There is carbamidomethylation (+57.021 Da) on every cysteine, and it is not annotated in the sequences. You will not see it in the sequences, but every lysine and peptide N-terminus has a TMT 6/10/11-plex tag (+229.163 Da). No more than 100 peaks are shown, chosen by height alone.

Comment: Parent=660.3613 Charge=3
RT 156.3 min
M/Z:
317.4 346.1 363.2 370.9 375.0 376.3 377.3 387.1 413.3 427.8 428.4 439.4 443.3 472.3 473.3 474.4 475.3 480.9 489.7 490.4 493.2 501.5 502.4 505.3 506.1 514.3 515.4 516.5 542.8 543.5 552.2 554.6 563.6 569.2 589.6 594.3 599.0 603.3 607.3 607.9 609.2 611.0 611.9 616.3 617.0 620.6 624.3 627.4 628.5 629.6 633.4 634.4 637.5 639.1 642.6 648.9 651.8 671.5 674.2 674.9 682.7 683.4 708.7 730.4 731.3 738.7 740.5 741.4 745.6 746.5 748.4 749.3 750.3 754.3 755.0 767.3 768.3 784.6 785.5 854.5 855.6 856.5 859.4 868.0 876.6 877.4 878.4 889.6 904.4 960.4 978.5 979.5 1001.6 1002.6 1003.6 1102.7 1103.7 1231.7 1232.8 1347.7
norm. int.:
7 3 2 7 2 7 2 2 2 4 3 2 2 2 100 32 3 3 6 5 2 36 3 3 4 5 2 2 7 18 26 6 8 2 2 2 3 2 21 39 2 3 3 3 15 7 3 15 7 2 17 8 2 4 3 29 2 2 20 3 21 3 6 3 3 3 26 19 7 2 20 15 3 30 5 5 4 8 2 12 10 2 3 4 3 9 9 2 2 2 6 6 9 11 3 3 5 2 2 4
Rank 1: AAAALINFTEDCPK
Conf.: very high
PTMs: only the fixed ones
Formula: C82[13C]8H145N19[15N]2O26S
Calculated monoisotopic mass: 1978.0599 Da
Precursor error: +1.1 ppm
Matched intensity: 52%
Cleavages seen: 11 of 13
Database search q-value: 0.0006
Order not fixed by the main ion series: A1-A3
Peak annotations: 473.3 is y2, 501.5 is b8^2, 474.4 is y2+i, 754.3 is b12^2, 552.2 is b9^2, 740.5 is b6, 607.3 is b10-H2O^2, 748.4 is y4, 674.2 is b11^2, 633.4 is y3, 627.4 is b5, 854.5 is b7, 1001.6 is b8, 877.4 is y5, 563.6 is y7^2, 634.4 is y3+i, 628.5 is b5+i, 376.3 is y1, 978.5 is y6, 514.3 is b4, 427.8 is b7^2, 859.4 is y5-H2O, 1102.7 is b9, 731.3 is y4-NH3, 377.3 is y1+i, 1231.7 is b10, 443.3 is b3, 1232.8 is b10+i

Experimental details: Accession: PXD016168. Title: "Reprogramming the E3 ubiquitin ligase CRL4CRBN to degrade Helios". Taxonomy: Homo sapiens. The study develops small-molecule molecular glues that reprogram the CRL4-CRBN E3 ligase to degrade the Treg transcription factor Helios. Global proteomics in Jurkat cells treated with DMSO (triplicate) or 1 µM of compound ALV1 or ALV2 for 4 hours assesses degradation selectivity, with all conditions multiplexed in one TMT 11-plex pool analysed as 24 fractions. Experimental condition: run type: fraction series; strain: Jurkat; material: cells; health: T-cell acute lymphoblastic leukemia cell line; time: 4 hours; tmt channels: vehicle (DMSO) x3, ALV1 1 µM, ALV2 1 µM; fraction: 7. Peptides were generated by digestion with trypsin. The instrument was Orbitrap Fusion Lumos, and the fragmentation method was CID. Expect fragment mass errors of up to 0.5 m/z.